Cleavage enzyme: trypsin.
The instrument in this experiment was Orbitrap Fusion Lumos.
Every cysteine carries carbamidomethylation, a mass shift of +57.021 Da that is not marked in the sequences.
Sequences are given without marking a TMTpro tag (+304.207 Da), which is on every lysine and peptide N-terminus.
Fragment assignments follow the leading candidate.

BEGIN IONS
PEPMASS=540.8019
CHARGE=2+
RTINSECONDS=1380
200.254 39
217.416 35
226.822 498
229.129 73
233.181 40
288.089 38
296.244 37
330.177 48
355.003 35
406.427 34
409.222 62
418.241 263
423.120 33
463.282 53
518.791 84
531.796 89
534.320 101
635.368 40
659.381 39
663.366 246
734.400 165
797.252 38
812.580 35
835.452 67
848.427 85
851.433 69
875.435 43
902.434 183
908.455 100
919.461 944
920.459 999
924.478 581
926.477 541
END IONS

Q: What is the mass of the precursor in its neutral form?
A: The m/z less the proton mass (1.00728), all multiplied by 2, is 1079.589 Da.

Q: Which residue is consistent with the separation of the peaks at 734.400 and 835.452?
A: The distance between the peaks is 101.052, which fits the residue mass of threonine (T), 101.048.

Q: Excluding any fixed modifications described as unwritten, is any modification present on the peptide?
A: Modifications to report: none.

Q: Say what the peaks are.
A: 229.129: y2-NH3 | 330.177: y3-NH3 | 418.241: y4 | 463.282: b2 | 531.796: precursor-H2O 2+ | 534.320: b3 | 635.368: a4 | 663.366: b4 | 734.400: b5 | 835.452: b6

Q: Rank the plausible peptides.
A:
1. GTAEATAR (98%)